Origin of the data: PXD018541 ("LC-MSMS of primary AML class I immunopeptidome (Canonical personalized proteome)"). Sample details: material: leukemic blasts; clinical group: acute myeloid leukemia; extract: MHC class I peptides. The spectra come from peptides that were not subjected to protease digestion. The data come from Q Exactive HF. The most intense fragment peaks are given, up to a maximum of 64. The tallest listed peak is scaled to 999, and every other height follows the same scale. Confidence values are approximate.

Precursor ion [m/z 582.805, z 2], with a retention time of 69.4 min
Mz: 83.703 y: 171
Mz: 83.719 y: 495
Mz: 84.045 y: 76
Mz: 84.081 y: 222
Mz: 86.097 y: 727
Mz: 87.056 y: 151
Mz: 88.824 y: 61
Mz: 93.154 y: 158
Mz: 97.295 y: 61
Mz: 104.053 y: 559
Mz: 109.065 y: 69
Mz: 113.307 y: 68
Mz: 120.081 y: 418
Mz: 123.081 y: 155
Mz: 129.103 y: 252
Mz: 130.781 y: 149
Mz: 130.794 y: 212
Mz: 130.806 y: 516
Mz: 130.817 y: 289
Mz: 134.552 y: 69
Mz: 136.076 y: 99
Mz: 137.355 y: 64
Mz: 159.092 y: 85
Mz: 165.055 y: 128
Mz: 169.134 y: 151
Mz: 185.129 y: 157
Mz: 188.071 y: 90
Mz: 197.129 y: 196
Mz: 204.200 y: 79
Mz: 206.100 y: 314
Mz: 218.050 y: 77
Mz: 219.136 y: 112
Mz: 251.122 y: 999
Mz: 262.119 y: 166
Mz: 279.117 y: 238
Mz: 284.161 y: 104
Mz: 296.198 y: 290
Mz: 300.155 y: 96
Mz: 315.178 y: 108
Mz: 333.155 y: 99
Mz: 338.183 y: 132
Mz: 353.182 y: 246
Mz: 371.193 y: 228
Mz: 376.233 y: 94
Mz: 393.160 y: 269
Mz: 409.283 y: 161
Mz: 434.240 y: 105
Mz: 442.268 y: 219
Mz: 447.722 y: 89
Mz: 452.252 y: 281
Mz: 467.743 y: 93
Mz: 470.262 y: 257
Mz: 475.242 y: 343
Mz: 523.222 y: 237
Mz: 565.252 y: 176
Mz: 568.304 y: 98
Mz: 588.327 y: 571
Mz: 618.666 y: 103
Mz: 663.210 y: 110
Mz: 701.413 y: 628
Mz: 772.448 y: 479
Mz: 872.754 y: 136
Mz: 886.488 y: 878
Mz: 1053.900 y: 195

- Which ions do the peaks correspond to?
  y2: 338.183
y3: 475.242
y4: 588.327
y5: 701.413
y6: 772.448
y7: 886.488
b2: 279.117
b3: 393.160
a2: 251.122
int AL: 185.129
int FN: 262.119
int FNA: 333.155
imm L/I: 86.097
imm N: 87.056
imm M: 104.053
imm F: 120.081
imm Y: 136.076

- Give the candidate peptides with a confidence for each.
  MFNALIHRY
Conf.: almost certain

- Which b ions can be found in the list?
  b2 and b3.